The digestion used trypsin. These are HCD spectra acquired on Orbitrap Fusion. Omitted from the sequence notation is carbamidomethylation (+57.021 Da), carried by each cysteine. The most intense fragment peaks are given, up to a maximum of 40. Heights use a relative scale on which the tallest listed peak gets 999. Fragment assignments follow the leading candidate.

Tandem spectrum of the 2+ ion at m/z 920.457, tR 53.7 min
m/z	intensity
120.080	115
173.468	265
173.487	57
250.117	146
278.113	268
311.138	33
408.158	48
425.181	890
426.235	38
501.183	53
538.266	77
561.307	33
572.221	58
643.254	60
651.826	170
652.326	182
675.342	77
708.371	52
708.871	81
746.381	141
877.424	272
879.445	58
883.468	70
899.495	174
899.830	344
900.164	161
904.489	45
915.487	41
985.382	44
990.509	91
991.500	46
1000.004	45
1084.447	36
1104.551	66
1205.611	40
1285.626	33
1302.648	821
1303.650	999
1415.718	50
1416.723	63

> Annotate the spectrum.
ion	m/z
y(5)	561.307
y(6) +N	675.342
y(7) +A	746.381
y(8) +M	877.424
y(9) +I	990.509
y(10) +N	1104.551
y(11) +T	1205.611
y(12) +P	1302.648
y(12)^2	651.826
y(13) +L	1415.718
y(13)^2	708.371
b(2) +NY	278.113
b(3) +F	425.181
b(4) +L	538.266
y(12)-17	1285.626
b(3)-17	408.158
a(2)	250.117
int YF	311.138
int LPTN	426.235
Imm-F	120.080
y(12)^2 13C	652.326
y(13)^2 13C	708.871
y(12) 13C	1303.650
y(13) 13C	1416.723

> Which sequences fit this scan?
NYFLPTNIMANADVTR, 99%

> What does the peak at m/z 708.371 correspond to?
Assignment for m/z 708.371: y(13)^2, i.e. the last 13 residues (LPTNIMANADVTR), charge 2+.